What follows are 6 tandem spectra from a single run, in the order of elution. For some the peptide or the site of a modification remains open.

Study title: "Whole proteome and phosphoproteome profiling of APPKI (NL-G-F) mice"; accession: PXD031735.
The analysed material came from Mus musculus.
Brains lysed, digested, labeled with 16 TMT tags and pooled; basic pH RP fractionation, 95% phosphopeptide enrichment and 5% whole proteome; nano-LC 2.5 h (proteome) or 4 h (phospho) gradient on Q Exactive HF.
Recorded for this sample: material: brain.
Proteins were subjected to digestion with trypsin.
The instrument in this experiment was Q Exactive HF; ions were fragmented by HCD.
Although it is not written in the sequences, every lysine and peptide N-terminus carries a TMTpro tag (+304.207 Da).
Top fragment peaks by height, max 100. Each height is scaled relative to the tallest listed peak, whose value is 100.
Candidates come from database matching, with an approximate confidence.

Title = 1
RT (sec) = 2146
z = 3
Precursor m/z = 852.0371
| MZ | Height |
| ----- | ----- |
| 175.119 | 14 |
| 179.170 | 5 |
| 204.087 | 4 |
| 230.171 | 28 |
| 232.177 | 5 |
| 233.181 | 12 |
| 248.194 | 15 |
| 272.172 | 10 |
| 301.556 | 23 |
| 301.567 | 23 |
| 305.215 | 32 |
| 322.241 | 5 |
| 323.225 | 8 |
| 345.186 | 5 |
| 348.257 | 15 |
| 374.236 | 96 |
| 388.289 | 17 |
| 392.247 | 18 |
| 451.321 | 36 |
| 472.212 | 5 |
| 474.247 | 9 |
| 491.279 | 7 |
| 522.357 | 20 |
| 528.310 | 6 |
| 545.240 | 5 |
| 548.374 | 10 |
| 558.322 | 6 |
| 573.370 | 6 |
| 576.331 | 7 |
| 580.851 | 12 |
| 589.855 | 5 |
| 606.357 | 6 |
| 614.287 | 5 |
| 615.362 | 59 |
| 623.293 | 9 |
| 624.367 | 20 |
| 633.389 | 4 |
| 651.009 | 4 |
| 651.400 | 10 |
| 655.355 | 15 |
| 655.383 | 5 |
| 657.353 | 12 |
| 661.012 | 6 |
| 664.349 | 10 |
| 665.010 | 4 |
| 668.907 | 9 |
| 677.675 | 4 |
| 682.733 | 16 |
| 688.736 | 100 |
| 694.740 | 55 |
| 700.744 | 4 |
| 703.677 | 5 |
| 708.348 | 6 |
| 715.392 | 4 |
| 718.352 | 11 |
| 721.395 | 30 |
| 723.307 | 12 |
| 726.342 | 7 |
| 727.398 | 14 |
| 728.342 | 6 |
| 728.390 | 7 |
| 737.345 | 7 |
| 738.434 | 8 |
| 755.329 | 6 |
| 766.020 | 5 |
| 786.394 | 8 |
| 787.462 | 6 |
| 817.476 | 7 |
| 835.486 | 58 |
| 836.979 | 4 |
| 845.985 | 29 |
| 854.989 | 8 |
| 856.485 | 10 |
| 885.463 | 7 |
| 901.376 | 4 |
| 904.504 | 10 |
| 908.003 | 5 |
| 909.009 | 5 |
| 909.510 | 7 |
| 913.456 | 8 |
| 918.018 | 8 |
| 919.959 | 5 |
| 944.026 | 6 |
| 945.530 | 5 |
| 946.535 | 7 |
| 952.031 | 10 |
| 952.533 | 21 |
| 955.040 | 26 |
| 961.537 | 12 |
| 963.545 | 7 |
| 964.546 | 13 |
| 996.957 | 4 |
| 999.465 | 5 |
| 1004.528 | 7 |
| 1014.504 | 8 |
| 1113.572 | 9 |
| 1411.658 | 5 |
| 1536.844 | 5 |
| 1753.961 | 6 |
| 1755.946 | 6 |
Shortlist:
* RNTSS(ph)DNS(ph)DVEVMPAQSPR [0.45]
* RNTS(ph)SDNS(ph)DVEVMPAQSPR [0.30]
* RNT(ph)SSDNS(ph)DVEVMPAQSPR [0.10]
Too few site-determining ions to place the modification firmly.
Peaks accounted for (best match):
175.119 y1
272.172 y2
655.355 y6
786.394 y7
885.463 y8
1014.504 y9
1113.572 y10
755.329 y13++
1411.658 y13-H3PO4
474.247 b6-H3PO4++
305.215 intact tag

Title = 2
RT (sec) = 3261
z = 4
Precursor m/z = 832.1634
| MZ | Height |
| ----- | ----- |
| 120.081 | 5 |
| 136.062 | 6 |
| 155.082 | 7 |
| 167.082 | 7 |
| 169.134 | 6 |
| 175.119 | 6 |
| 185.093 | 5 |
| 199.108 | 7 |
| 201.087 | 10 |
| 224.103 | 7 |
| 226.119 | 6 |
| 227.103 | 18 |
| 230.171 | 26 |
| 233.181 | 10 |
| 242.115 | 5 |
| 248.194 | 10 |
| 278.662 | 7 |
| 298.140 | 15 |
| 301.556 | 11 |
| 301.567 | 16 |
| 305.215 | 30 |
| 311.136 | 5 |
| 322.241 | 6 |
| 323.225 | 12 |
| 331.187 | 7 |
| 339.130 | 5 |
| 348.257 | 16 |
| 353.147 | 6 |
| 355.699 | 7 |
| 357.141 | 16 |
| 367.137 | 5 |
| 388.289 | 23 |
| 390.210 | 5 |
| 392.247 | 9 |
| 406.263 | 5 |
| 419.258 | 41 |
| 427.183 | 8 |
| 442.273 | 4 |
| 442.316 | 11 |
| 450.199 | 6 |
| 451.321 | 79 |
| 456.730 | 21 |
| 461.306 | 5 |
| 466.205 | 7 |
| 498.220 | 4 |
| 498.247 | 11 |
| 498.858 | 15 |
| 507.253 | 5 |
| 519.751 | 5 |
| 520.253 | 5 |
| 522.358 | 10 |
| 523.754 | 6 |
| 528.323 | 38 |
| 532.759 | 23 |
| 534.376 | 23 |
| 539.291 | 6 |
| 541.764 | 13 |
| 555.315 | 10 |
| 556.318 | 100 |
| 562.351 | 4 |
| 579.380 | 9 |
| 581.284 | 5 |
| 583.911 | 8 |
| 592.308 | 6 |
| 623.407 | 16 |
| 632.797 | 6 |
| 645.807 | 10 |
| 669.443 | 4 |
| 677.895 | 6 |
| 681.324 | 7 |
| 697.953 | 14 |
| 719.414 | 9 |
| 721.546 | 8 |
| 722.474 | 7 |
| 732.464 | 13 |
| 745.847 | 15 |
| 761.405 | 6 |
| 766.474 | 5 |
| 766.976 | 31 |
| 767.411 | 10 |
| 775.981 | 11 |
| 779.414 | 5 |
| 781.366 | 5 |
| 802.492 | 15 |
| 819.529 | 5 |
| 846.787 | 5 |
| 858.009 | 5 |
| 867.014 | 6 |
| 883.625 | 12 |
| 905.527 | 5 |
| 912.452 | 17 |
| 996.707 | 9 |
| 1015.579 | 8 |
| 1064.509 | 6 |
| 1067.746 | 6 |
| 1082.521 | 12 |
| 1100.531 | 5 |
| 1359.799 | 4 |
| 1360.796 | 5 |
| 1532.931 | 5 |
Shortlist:
* NHPGSDTS(ph)PEAEASS(ph)GGGGVALKK [0.75]
* NHPGSDT(ph)SPEAEASS(ph)GGGGVALKK [0.10]
* NHPGSDTS(ph)PEAEAS(ph)SGGGGVALKK [0.10]
Too few site-determining ions to place the modification firmly.
Peaks accounted for (best match):
451.321 y1
883.625 y2
442.316 y2++
996.707 y3
498.858 y3++
1067.746 y4
534.376 y4++
583.911 y5++
669.443 y8++
697.953 y9++
419.258 b1
556.318 b2
278.662 b2++
355.699 b4++
912.452 b6
456.730 b6++
507.253 b7++
732.464 y10-H3PO4++
775.981 y11-H3PO4++
539.291 b2-NH3
779.414 b5-H2O
390.210 b5-H2O++
498.247 b7-H2O++
1082.521 b8-H3PO4
541.764 b8-H3PO4++
528.323 a2
155.082 int. PG
199.108 int. PE-CO
201.087 int. EA
224.103 int. PGS-H2O
227.103 int. PE
242.115 int. PGS
298.140 int. PEA
357.141 int. PGSD
427.183 int. PEAE
498.220 int. PEAEA
305.215 intact tag

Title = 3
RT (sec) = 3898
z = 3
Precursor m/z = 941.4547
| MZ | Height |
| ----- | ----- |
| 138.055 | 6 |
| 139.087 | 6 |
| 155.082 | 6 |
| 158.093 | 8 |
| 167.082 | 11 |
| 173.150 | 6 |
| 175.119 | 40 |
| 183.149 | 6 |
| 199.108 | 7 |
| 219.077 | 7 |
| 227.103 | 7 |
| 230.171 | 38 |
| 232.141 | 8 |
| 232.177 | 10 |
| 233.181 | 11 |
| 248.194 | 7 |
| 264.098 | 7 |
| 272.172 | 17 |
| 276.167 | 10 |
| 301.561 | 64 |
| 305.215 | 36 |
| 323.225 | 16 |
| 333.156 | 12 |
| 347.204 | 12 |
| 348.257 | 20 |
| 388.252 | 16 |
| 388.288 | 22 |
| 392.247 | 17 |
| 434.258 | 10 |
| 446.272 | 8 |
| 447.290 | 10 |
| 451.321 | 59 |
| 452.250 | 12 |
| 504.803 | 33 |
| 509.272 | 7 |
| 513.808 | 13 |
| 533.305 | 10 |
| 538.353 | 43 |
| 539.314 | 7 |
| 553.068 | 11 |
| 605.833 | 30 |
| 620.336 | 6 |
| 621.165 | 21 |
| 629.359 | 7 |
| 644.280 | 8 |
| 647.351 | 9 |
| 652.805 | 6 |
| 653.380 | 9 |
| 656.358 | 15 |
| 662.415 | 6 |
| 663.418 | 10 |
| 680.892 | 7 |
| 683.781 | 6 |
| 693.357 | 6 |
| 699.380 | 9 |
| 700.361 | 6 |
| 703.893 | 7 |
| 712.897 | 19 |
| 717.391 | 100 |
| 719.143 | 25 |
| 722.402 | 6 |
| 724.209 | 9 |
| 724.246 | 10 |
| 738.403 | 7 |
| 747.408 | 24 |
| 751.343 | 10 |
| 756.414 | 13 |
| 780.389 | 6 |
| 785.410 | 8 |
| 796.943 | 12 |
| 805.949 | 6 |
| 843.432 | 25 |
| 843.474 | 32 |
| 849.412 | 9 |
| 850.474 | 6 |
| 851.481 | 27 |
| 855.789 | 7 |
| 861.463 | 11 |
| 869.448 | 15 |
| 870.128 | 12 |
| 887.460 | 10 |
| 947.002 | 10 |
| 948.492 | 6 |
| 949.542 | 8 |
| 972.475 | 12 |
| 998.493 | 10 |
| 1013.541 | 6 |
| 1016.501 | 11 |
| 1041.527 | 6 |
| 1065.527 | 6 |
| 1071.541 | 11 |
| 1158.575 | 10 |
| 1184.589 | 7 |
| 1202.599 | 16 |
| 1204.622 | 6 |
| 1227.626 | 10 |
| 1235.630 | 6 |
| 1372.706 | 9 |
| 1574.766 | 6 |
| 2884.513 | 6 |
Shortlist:
* SKS(ph)DSDTLSVETS(ph)PSSVATR [0.75]
* SKS(ph)DSDTLSVET(ph)SPSSVATR [0.10]
* SKSDS(ph)DTLSVETS(ph)PSSVATR [0.05]
Too few site-determining ions to place the modification firmly.
Peaks accounted for (best match):
175.119 y1
276.167 y2
347.204 y3
446.272 y4
533.305 y5
620.336 y6
717.391 y7
392.247 b1
158.093 y1-NH3
699.380 y7-H2O
700.361 y7-NH3
887.460 y9-H3PO4
1016.501 y10-H3PO4
1202.599 y12-H3PO4
447.290 b3-H3PO4++
504.803 b4-H3PO4++
605.833 b6-H3PO4++
656.358 b7-H3PO4++
712.897 b8-H3PO4++
756.414 b9-H3PO4++
805.949 b10-H3PO4++
305.215 intact tag

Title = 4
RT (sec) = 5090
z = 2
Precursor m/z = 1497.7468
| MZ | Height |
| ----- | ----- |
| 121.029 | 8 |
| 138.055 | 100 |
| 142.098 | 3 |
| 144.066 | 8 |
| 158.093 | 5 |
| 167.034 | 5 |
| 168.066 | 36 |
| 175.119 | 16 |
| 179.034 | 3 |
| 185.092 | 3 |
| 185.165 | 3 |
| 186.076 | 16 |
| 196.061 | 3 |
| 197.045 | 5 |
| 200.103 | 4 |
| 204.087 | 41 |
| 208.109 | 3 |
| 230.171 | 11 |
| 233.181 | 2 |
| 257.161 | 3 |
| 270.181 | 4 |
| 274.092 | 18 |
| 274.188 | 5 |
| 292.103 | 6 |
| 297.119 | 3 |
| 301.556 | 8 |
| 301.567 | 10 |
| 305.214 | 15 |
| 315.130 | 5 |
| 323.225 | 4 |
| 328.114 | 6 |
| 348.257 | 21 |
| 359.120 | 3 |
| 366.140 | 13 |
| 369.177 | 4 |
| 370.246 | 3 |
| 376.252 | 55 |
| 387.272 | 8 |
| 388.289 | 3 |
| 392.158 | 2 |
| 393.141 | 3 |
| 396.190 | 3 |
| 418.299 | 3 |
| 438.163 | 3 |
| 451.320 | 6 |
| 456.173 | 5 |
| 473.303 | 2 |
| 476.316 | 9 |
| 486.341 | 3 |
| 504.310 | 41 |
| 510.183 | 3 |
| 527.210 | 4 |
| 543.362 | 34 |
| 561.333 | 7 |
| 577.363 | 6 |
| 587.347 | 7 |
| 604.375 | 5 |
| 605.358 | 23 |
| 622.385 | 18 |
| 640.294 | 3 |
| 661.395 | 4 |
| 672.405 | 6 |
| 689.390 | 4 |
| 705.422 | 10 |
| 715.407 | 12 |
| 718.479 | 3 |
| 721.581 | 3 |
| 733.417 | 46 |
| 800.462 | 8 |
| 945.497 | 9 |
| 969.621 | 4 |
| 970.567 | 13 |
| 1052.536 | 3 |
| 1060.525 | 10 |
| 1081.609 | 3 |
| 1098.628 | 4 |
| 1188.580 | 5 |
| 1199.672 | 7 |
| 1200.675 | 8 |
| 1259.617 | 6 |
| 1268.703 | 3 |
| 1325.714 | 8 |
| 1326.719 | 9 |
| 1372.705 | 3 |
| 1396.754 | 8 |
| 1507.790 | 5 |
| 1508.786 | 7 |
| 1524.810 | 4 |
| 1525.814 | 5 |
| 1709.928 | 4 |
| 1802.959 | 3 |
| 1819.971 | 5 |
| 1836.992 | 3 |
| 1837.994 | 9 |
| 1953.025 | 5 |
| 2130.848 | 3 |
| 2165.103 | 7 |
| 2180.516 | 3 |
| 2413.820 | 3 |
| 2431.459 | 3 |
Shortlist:
* AQTQPDDQAIQAGS(ph)TQGLQEGVLVR [0.95]
Elemental formula: C116[13C]7H206N35[15N]2O47P
Matched intensity: 51%
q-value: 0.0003
Peaks accounted for:
175.119 y1
274.188 y2
387.272 y3
486.341 y4
543.362 y5
672.405 y6
800.462 y7
970.567 y9
1098.628 y10
1199.672 y11
376.252 b1
504.310 b2
605.358 b3
733.417 b4
945.497 b6
1060.525 b7
1188.580 b8
1259.617 b9
1372.705 b10
158.093 y1-NH3
257.161 y2-NH3
370.246 y3-NH3
1081.609 y10-NH3
1268.703 y12-H3PO4
1325.714 y13-H3PO4
1396.754 y14-H3PO4
1524.810 y15-H3PO4
1836.992 y18-H3PO4
587.347 b3-H2O
715.407 b4-H2O
348.257 a1
476.316 a2
577.363 a3
705.422 a4
200.103 int. QA
270.181 int. GVL
315.130 int. DQA
328.114 int. PDD
359.120 int. DDQ
456.173 int. QPDD
527.210 int. PDDQA
640.294 int. PDDQAI
305.214 intact tag
1200.675 y11 13C
1326.719 y13-H3PO4 13C
1525.814 y15-H3PO4 13C

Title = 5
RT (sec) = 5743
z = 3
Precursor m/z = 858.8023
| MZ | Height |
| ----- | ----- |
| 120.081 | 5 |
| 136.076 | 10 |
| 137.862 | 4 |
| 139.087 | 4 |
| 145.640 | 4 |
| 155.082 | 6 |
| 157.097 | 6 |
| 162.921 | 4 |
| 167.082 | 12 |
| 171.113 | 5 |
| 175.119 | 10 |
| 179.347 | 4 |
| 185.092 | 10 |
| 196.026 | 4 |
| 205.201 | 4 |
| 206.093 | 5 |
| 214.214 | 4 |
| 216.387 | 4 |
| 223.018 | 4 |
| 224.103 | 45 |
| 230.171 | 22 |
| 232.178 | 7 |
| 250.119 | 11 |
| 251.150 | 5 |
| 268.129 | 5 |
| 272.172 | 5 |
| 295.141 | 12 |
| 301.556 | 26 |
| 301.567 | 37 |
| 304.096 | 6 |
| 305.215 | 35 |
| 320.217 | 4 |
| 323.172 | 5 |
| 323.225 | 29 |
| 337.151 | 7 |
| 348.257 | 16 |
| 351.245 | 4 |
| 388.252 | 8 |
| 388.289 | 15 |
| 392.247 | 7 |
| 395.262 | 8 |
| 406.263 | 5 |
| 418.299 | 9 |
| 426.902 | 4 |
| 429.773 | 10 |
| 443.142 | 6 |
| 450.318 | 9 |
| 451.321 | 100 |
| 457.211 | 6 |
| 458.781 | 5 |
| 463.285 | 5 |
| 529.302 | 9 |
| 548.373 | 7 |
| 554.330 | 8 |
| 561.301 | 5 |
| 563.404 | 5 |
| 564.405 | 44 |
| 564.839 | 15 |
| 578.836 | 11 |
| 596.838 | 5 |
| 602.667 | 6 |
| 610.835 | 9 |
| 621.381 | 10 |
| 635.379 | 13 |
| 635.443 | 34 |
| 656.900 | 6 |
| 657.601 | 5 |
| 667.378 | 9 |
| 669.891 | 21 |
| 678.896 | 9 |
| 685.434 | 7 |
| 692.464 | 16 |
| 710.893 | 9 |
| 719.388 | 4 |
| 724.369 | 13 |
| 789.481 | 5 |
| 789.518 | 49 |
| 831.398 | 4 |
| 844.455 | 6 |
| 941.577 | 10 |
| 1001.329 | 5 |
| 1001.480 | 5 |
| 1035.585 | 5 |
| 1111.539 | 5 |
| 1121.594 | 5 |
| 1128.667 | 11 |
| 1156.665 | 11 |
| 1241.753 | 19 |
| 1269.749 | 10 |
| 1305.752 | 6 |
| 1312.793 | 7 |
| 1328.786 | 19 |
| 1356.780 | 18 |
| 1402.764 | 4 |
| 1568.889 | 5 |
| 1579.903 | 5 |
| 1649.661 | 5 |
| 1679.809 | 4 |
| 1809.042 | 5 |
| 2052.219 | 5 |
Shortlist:
* M(ox)ERPSISVISPTS(ph)PGALK [0.95]
Elemental formula: C97[13C]14H191N24[15N]4O36PS
Matched intensity: 35%
Peaks accounted for:
451.321 y1
564.405 y2
635.443 y3
692.464 y4
789.518 y5
395.262 y5++
1121.594 b7
561.301 b7++
610.835 b8++
667.378 b9++
710.893 b10++
429.773 y6-H3PO4++
719.388 b3-H2O
1156.665 b8-CH4SO
1269.749 b9-CH4SO
1356.780 b10-CH4SO
1402.764 b10-H2O
844.455 b13-H3PO4++
305.215 intact tag

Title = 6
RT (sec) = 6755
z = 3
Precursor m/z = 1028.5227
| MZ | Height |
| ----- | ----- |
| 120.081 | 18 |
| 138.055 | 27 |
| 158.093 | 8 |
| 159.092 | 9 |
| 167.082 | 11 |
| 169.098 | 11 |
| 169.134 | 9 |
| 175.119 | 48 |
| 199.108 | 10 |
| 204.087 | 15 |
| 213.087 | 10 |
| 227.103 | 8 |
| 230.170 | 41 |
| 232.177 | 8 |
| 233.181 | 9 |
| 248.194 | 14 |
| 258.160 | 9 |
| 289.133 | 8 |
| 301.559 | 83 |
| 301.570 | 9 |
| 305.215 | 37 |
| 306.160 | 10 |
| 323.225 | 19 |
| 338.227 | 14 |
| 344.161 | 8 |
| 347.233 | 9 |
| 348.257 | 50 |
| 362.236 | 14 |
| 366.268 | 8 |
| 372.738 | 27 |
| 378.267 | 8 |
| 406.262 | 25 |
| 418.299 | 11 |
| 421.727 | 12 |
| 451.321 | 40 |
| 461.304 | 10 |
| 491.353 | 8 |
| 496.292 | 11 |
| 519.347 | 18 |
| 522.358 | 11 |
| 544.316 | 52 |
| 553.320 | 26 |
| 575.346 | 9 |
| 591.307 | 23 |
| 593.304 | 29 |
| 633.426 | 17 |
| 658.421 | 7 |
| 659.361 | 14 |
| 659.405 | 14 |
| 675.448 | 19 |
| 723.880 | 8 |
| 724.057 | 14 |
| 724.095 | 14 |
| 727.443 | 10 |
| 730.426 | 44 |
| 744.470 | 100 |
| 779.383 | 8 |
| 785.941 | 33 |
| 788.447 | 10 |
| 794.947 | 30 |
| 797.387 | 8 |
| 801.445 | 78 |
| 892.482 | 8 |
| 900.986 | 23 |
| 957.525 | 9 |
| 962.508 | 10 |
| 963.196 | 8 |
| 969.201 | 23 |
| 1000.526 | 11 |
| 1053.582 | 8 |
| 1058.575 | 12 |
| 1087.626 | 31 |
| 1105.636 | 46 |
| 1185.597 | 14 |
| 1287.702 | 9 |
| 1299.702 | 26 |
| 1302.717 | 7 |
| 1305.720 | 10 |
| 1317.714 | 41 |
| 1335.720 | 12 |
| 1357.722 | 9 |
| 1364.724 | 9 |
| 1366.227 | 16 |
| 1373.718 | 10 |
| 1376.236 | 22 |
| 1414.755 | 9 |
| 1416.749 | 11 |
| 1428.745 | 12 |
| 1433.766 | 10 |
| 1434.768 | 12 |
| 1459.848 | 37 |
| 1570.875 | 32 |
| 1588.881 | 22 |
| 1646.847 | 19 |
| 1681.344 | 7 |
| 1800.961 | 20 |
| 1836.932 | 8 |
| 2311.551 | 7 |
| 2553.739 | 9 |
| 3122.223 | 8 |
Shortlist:
* TIRS(ph)PYT(ph)PDEPKEPIWVMR [0.95]
Elemental formula: C121[13C]14H215N29[15N]4O42P2S
Matched intensity: 42%
Peaks accounted for:
175.119 y1
306.160 y2
591.307 y4
801.445 y6
1459.848 y9
730.426 y9++
1588.881 y10
794.947 y10++
1800.961 y12
900.986 y12++
406.262 b1
519.347 b2
675.448 b3
338.227 b3++
421.727 b4++
158.093 y1-NH3
289.133 y2-NH3
1570.875 y10-H2O
785.941 y10-H2O++
658.421 b3-NH3
744.470 b4-H3PO4
372.738 b4-H3PO4++
1185.597 b7-H3PO4
593.304 b7-H3PO4++
378.267 a1
491.353 a2
496.292 int. PIWV
659.405 int. EPK
788.447 int. EPKE
1000.526 int. PDEPKE
159.092 Imm-W
305.215 intact tag